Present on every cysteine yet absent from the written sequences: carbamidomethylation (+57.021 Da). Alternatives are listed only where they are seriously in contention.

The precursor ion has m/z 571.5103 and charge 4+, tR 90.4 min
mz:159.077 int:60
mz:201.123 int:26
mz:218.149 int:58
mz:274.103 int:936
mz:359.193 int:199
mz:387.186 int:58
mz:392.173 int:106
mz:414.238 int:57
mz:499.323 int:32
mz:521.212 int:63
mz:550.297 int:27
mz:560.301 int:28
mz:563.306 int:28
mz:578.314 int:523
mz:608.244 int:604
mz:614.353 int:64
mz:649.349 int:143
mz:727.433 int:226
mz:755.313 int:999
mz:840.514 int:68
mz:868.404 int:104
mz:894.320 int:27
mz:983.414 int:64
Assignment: YDHFDTDYKTYNAAGTTTAK
Posterior probability: 0.60
Precursor neutral mass: 2282.012 Da
Annotation: y2-17 = 201.123; y2 = 218.149; y6-18 = 560.301; y6 = 578.314; y7 = 649.349; b7 = 894.320
Probably co-isolated: TGDIFSEGCR, charge 2, m/z 571.25; its peaks: b2 = 159.077; b3 = 274.103; b4 = 387.186; y3 = 392.173; y4 = 521.212; y5 = 608.244; y6 = 755.313; y7 = 868.404

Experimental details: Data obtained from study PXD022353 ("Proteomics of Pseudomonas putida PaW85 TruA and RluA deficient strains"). The sample was sourced from Pseudomonas putida KT2440. The sample: strain: PaW85 (KT2440 isogenic); material: whole cells; genotype: rluA deletion; medium: M9 glucose + casamino acids; time: mid-log phase. The digesting enzyme was trypsin. MS used: LTQ Orbitrap XL.